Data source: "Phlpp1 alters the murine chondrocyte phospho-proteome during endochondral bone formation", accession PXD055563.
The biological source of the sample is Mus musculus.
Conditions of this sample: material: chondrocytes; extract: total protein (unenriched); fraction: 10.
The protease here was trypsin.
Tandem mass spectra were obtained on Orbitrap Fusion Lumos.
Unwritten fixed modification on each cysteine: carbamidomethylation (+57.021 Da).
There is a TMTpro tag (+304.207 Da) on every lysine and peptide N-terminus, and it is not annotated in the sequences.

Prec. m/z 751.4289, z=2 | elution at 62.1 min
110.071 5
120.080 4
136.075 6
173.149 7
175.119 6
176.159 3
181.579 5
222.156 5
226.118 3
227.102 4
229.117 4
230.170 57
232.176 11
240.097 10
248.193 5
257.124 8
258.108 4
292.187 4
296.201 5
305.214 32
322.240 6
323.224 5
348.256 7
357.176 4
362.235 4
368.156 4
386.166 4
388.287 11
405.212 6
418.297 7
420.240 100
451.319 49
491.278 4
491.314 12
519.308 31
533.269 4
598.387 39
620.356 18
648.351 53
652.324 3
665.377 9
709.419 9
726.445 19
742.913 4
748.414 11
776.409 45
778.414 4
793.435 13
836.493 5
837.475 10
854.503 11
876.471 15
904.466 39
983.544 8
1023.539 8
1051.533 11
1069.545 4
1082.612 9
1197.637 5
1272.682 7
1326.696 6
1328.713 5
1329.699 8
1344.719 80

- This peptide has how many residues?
  Number of residues: 7.

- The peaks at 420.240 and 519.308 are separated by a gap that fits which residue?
  It works out to 99.068, which fits valine (V) (residue mass 99.068).

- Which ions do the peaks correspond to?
  - y1, 451.319
- y2, 598.387
- y3, 726.445
- y4, 854.503
- y5, 983.544
- y6, 1082.612
- b1, 420.240
- b2, 519.308
- b3, 648.351
- b4, 776.409
- b5, 904.466
- b6, 1051.533
- y3-NH3, 709.419
- y4-H2O, 836.493
- y4-NH3, 837.475
- a2, 491.314
- a3, 620.356
- a4, 748.414
- a5, 876.471
- a6, 1023.539
- parent-NH3²⁺, 742.913
- internal-VE, 229.117
- internal-EQ-H2O, 240.097
- internal-QQ, 257.124
- internal-EQ, 258.108
- internal-VEQ, 357.176
- internal-EQQ-H2O, 368.156
- internal-EQQ, 386.166
- immonium F, 120.080
- intact tag, 305.214

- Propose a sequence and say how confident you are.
  DVEQQFK
Conf.: 99%